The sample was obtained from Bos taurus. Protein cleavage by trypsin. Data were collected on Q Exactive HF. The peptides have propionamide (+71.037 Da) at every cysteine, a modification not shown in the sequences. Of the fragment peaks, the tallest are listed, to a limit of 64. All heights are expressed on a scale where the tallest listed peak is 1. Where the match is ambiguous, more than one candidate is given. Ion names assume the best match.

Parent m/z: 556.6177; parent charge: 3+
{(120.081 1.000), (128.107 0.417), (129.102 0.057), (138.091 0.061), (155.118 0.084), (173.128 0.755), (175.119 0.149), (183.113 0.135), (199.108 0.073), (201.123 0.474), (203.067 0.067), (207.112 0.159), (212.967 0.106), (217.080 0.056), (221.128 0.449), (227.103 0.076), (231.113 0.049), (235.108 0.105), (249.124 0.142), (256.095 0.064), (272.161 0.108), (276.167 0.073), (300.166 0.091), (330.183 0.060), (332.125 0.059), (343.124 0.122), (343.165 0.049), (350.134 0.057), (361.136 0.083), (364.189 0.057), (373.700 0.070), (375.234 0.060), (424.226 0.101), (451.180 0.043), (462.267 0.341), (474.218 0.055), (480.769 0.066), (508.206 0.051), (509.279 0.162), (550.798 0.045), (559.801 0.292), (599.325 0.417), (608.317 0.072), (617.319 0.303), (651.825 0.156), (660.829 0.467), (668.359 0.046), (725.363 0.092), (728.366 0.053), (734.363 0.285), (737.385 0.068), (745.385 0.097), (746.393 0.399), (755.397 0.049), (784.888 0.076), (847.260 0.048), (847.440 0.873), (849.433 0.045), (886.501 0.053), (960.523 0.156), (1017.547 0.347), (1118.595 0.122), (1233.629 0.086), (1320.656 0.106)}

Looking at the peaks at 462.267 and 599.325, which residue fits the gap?
The gap is 137.058, which matches histidine (H), residue mass 137.059.

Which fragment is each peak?
ion	m/z
y1 +R	175.119
y2 +T	276.167
y3 +V	375.234
y4 +S	462.267
y5 +H	599.325
y5^2	300.166
y6 +F	746.393
y6^2	373.700
y7 +T	847.440
y7^2	424.226
y8 +I	960.523
y8^2	480.769
y9 +G	1017.547
y9^2	509.279
y10 +T	1118.595
y10^2	559.801
y11 +D	1233.629
y11^2	617.319
y12 +S	1320.656
y12^2	660.829
y13^2 +F	734.363
y14^2 +T	784.888
b2 +VT	201.123
y10-H2O^2	550.798
y12-H2O^2	651.825
y13-H2O^2	725.363
b2-H2O	183.113
b3-H2O	330.183
a2	173.128
int(SD)	203.067
int(FS-CO)	207.112
int(DT)	217.080
int(TF-CO)	221.128
int(TF-H2O)	231.113
int(FS)	235.108
int(TF)	249.124
int(TGI)	272.161
int(FSD-H2O)	332.125
int(FSD)	350.134
int(SDTG)	361.136
int(TFSD)	451.180
immonium F	120.081

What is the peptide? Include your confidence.
  VTFSDTGITFHSVTR 0.99

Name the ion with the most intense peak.
The ion immonium F accounts for m/z 120.081: the immonium ion of phenylalanine.

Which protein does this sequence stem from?
Junctional adhesion molecule A (F11R, Q9XT56), residues 86 to 100.

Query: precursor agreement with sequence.
Theory gives m/z 556.6178; the error is then -0.1 ppm.